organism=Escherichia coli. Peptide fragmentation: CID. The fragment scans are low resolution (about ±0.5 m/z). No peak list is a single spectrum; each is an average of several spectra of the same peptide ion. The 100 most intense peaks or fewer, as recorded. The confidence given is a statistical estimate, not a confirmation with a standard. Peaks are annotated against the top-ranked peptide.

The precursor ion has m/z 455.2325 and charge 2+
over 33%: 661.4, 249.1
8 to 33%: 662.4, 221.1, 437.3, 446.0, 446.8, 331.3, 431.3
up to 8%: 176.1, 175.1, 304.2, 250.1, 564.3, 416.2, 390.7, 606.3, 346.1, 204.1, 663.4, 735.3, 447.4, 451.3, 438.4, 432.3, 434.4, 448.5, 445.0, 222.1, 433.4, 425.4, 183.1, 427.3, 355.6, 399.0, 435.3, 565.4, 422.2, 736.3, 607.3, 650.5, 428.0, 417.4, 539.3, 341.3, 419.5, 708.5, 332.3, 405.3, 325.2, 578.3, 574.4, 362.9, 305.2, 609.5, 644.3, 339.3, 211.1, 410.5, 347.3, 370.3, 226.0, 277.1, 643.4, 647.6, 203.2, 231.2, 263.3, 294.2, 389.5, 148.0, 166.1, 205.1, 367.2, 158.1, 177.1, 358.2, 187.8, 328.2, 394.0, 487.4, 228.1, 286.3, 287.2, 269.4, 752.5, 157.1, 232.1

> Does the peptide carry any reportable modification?
Yes, it is modified: cyclisation to pyroglutamate on Q1.

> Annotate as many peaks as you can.
- y1 +R, 175.1
- y2 +E, 304.2
- y3 +F, 451.3
- y4 +I, 564.3
- y5 +P, 661.4
- y5(2+), 331.3
- b2 +Q(-17.03)H, 249.1
- b3 +P, 346.1
- b5 +IF, 606.3
- b6 +E, 735.3
- a2, 221.1
- a4, 431.3
- prec-H2O(2+), 446.0
- y4 iso1, 565.4
- b5 iso1, 607.3
- y5 iso1, 662.4
- b6 iso1, 736.3

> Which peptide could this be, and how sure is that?
Q(-17.03)HPIFER
Match confidence: confident

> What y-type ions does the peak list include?
y1, y2, y3, y4 and y5.

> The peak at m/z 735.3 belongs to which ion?
Peak at m/z 735.3, assigned b6: the first 6 residues (QHPIFE), charge 1+.

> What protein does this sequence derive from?
Chaperone protein DnaJ (dnaJ, P08622), residues 252 to 258.

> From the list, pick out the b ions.
b2, b3, b5 and b6.